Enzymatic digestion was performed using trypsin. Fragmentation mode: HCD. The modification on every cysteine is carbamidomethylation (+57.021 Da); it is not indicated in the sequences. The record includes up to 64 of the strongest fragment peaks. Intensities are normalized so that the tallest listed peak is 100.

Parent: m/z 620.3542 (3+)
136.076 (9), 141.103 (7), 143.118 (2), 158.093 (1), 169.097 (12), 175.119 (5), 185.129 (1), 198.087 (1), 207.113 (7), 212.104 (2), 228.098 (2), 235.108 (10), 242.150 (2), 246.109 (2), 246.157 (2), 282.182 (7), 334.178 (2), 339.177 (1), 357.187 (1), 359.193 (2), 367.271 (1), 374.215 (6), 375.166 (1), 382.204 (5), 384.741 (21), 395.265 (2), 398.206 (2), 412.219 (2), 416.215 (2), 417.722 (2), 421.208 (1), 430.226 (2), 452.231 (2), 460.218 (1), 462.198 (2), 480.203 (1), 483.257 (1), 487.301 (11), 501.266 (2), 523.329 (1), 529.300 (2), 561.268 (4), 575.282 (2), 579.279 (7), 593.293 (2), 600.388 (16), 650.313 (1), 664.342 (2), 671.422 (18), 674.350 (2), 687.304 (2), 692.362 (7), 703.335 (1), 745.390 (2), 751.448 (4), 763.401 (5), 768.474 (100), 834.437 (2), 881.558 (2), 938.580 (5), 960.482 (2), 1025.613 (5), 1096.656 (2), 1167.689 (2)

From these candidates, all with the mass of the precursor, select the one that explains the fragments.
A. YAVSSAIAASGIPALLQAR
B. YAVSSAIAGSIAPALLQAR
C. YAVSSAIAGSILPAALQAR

Option A: YAVSSAIAASGIPALLQAR. The matched b and y ions number 20 for A, 16 for B and 12 for C.

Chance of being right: 99%
Peak annotations: y7 (768.474), y7^2 (384.741), y6 (671.422), y5 (600.388), int. PA (169.097), y4 (487.301), b2 (235.108), imm(Y) (136.076), int. PA-CO (141.103), a2 (207.113), int. IPA (282.182), b6 (579.279), b7 (692.362), y3 (374.215), y1 (175.119), y10 (1025.613), y9 (938.580), b8 (763.401), b6-H2O (561.268), y7-NH3 (751.448), y11 (1096.656), b3 (334.178), b9 (834.437), y12 (1167.689), b8-H2O (745.390), y8 (881.558), y2 (246.157), int. IPAL (395.265), int. SSA-H2O (228.098), int. LQ (242.150), b11-H2O (960.482), int. SSAI (359.193), b7-H2O (674.350), int. SSA (246.109), y3-NH3 (357.187), int. AI (185.129), b4 (421.208), y1-NH3 (158.093)